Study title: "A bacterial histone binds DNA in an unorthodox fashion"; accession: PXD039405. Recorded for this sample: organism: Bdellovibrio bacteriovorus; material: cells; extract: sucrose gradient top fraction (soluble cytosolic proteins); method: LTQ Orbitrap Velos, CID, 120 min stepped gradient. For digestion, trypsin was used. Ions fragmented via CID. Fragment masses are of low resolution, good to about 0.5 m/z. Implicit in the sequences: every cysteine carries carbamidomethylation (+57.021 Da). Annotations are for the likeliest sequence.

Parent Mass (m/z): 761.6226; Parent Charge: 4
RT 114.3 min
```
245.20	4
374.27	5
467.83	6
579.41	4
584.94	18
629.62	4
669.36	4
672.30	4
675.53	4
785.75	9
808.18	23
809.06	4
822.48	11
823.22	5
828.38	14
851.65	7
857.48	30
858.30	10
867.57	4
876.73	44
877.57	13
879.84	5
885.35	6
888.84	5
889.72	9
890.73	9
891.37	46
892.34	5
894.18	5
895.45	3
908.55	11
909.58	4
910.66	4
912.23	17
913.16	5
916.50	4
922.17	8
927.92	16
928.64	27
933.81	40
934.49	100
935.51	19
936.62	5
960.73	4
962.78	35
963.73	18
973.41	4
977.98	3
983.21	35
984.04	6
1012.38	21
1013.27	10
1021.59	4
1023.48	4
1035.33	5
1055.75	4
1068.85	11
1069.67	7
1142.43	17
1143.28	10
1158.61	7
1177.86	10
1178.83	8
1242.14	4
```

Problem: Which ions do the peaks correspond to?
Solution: y5 579.41, y8 +PEE 934.49, y8^2+ 467.83, y10 +SH 1158.61, y14^2+ 808.18, y15^2+ +H 876.73, y15^3+ 584.94, y16^2+ +A 912.23, y17^2+ +T 962.78, y18^2+ +V 1012.38, y19^2+ +L 1068.85, y20^2+ +F 1142.43, y21^2+ +A 1177.86, y21^3+ 785.75, y22^3+ +Q 828.38, y23^3+ +S 857.48, y25^3+ +ET 933.81, y26^3+ +F 983.21, b2 +PF 245.20, b3 +E 374.27, b8 908.55, b9 +L 1021.59, b16^2+ 894.18, b19^2+ +VSH 1055.75, y8-18 916.50, b6-18 672.30, b8 iso1 909.58, y8 iso1 935.51

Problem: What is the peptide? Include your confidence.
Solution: PFETSQAFLVTAHGNWVSHPEESMITK - confident

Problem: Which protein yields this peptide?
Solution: McpB (mcpB, Q6URI6, Bdellovibrio bacteriovorus), residues 231 to 257.

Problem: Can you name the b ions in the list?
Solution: b2, b3, b8, b9, b16 and b19.

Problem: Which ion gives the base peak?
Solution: At m/z 934.49 the ion is y8, which denotes the last 8 residues (PEESMITK), charge 1+.

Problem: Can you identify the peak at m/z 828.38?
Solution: The peak at m/z 828.38 belongs to y22^3+, i.e. the last 22 residues (QAFLVTAHGNWVSHPEESMITK), charge 3+.